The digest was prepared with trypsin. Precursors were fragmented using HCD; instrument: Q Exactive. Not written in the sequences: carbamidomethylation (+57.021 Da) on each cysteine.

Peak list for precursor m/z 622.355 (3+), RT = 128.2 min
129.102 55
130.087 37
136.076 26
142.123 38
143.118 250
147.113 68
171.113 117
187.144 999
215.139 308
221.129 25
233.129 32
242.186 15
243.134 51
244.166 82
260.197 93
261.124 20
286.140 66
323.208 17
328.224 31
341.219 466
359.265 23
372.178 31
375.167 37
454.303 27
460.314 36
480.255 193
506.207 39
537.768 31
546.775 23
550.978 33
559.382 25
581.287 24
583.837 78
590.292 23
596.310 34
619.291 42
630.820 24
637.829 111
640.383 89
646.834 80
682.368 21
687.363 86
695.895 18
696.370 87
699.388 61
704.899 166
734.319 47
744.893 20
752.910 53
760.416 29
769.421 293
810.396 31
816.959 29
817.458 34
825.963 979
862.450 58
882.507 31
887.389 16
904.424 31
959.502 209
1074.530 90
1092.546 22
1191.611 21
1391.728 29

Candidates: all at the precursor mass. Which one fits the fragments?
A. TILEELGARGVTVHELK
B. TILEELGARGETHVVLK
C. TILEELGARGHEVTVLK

Choose C, TILEELGARGHEVTVLK. Totals of matched b and y ions: 11 for A, 12 for B and 14 for C.

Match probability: 99%
Interpreted peaks:
  129.10 y1-H2O
  130.09 y1-NH3
  147.11 y1
  187.14 a2
  215.14 b2
  242.19 y2-H2O
  243.13 internal LE
  260.20 y2
  328.22 b3
  359.27 y3
  372.18 internal LEE
  460.31 y4
  550.98 y15+++
  559.38 y5
  583.84 y11++
  640.38 y12++
  695.90 y13-H2O++
  699.39 b6
  704.90 y13++
  744.89 b14-H2O++
  760.42 y14-H2O++
  769.42 y14++
  816.96 y15-H2O++
  817.46 y15-H2O++ isotope
  825.96 y15++
  882.51 y8
Probable second peptide in the scan: GLDPYNMLPPK/2 at m/z 622.82, with b2 171.11, y2 244.17, b3 286.14, y3 341.22, y4 454.30, y7 862.45, b8 904.42, y8 959.50, y9 1074.53